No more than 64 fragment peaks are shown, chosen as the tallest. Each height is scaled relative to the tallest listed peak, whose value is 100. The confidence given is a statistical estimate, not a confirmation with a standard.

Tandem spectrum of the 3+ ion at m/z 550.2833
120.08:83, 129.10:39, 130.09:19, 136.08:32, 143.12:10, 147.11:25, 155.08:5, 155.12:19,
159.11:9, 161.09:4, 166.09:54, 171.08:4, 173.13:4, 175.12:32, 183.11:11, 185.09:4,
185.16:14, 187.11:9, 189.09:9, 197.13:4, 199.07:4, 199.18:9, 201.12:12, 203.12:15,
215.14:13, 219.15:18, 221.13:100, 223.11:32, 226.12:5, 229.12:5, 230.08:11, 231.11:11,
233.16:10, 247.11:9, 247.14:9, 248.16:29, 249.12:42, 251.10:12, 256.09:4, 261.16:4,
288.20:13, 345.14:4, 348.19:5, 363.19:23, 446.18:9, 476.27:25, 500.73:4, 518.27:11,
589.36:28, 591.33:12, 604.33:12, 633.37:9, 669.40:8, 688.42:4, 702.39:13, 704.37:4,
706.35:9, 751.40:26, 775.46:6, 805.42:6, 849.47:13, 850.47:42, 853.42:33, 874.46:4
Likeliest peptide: TSEQLEDASVIIDTK
Probability correct: 99%
Elemental formula: C69H117N17O29; Calculated monoisotopic mass: 1647.8203 Da; Error: +4.7 ppm; Matched intensity: 21%; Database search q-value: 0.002; Protein: Uncharacterized protein (TRIADDRAFT_23113, B3RSZ3)
Peak annotations: y1-18 129.10, y2 248.16, y5 589.36, y4 476.27, y1 147.11, y3 363.19, y1-17 130.09, b2 189.09, b4 446.18, y7 775.46, a2 161.09, b2-18 171.08, y6 688.42

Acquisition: The sample was sourced from Trichoplax sp. H2. The sample: material: whole animals. Digestion enzyme: trypsin. Instrument: Q Exactive (fragmentation by HCD).